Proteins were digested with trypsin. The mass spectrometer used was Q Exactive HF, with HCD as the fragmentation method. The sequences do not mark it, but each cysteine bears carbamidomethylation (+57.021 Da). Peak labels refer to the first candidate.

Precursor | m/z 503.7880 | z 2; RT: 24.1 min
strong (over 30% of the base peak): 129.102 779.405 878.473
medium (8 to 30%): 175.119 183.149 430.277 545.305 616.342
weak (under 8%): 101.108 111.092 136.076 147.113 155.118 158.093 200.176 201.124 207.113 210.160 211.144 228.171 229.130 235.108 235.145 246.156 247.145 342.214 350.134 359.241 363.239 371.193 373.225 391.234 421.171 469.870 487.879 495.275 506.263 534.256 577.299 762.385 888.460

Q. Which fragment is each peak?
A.
| m/z | ion |
|---|---|
| 779.405 | y7 |
| 878.473 | y8 |
| 616.342 | y6 |
| 430.277 | y4 |
| 545.305 | y5 |
| 175.119 | y1 |
| 210.160 | b2-H2O |
| 228.171 | b2 |
| 136.076 | Y immonium |
| 421.171 | int. YADA |
| 211.144 | b2-NH3 |
| 200.176 | a2 |
| 373.225 | b3-H2O |
| 229.130 | y2-NH3 |
| 495.275 | parent-NH3++ |
| 101.108 | a1 |
| 350.134 | int. YAD |
| 246.156 | y2 |
| 158.093 | y1-NH3 |
| 363.239 | a3 |
| 207.113 | int. YA-CO |
| 359.241 | y3 |
| 391.234 | b3 |
| 371.193 | int. ADAI |
| 762.385 | y7-NH3 |
| 342.214 | y3-NH3 |
| 235.108 | int. YA |
| 577.299 | b5 |

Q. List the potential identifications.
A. KVYADAIAR
How sure: very high

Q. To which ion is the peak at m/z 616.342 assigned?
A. At m/z 616.342: y6, corresponding to the last 6 residues (ADAIAR), charge 1+.